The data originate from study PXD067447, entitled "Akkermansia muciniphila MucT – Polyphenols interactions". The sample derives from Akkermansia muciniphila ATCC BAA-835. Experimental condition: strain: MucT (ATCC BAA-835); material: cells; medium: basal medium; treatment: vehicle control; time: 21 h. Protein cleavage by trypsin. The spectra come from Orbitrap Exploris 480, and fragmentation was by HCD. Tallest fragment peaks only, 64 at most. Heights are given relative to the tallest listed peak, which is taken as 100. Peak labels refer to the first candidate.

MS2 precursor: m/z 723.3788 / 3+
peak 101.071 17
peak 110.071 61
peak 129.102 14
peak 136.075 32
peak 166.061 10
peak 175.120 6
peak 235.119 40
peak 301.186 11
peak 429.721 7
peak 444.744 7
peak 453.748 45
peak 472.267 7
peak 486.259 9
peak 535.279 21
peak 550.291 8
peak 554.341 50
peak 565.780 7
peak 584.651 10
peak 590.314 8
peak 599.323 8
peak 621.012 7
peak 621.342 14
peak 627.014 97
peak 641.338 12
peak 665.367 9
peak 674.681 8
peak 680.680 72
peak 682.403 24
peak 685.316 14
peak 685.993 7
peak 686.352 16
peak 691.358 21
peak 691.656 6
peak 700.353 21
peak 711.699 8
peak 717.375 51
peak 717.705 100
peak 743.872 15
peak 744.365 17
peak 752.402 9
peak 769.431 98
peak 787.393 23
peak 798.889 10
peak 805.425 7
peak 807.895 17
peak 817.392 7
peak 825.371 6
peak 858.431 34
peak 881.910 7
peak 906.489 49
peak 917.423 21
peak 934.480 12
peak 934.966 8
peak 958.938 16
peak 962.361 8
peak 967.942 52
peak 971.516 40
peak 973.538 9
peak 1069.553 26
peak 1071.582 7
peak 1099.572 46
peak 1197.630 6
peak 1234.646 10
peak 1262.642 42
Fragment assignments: 101.07 immonium Q; 110.07 immonium H; 129.10 y1-18; 136.08 immonium Y; 301.19 y3; 429.72 b8^2+; 444.74 y8-18^2+; 453.75 y8^2+; 486.26 b9^2+; 535.28 y9^2+; 550.29 b10^2+; 554.34 y5; 627.01 y16^3+; 665.37 y6-17; 682.40 y6; 700.35 b12^2+; 717.38 p-18^3+; 717.71 p-17^3+; 743.87 b13^2+; 752.40 y7-17; 769.43 y7; 787.39 b7; 798.89 b14-18^2+; 805.43 y14^2+; 807.90 b14^2+; 858.43 b8; 906.49 y8; 934.48 b16^2+; 971.52 b9; 1069.55 y9; 1071.58 a10; 1099.57 b10; 1234.65 a11; 1262.64 b11
Sequence: SSDIRLDALQYHSQPRPGK
Match confidence: 99%
PTMs: none; Calculated monoisotopic mass: 2167.1134 Da; Species: Akkermansia muciniphila; Neutral mass: 2167.115 Da; Residues the ladder does not order: S1-D3, I4-R5, L6-D7, P15-R16, P17-K19